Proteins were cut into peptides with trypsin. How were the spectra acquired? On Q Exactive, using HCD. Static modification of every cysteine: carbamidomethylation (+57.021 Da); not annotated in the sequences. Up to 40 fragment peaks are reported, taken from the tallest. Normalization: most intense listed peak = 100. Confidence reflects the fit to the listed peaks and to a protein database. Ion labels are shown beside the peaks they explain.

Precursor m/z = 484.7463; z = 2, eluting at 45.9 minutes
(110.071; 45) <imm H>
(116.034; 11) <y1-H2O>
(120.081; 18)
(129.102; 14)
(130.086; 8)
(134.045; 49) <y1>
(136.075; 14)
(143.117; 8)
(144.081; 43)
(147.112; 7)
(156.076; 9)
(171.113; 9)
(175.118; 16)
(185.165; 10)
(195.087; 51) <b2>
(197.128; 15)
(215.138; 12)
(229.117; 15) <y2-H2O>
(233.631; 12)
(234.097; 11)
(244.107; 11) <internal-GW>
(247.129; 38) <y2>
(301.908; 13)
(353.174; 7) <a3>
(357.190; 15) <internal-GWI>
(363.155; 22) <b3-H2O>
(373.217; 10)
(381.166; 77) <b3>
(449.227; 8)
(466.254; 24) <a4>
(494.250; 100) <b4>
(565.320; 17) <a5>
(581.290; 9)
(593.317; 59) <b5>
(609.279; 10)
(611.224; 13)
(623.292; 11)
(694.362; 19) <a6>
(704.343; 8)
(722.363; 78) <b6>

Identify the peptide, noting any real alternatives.
* HGWIVEID 0.99

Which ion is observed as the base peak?
At m/z 494.250: b4, corresponding to the first 4 residues (HGWI), charge 1+.

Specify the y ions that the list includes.
y1 and y2.

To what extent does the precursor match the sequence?
Referenced to the computed m/z of 484.7454, the error is +1.8 ppm.

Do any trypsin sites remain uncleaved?
Zero missed sites.